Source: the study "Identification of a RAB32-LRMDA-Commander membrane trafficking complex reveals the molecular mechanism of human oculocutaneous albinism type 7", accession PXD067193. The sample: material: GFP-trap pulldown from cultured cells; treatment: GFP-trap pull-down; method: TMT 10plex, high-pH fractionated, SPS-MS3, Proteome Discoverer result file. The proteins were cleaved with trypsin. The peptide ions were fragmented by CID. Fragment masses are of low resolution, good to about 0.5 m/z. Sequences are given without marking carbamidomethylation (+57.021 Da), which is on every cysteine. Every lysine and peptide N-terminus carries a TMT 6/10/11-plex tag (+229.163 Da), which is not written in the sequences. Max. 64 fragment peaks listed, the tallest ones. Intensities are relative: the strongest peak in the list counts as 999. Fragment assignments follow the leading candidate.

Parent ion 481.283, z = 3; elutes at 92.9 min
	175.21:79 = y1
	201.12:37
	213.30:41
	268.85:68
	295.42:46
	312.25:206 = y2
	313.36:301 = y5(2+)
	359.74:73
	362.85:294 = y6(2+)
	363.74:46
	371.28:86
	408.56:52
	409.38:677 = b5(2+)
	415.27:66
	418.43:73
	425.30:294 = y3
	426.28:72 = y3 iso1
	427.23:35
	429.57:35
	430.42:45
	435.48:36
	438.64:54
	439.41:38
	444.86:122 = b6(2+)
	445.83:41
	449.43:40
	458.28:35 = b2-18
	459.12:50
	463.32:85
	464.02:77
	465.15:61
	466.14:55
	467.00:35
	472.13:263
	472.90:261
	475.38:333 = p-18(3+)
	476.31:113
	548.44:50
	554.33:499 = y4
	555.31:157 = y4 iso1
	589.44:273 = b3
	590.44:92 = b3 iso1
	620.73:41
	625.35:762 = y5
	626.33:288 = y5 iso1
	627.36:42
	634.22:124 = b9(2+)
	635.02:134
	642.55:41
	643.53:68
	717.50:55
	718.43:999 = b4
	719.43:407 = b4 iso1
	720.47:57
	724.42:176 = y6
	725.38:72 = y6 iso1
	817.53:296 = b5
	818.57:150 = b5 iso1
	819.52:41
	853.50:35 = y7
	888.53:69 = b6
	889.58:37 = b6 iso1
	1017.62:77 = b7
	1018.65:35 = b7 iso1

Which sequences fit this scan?
VFLEVAELHR (prob. 99%)

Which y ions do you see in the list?
y1, y2, y3, y4, y5, y6 and y7.

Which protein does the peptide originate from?
Hedgehog-interacting protein (HHIP, Q96QV1), residues 341 to 350.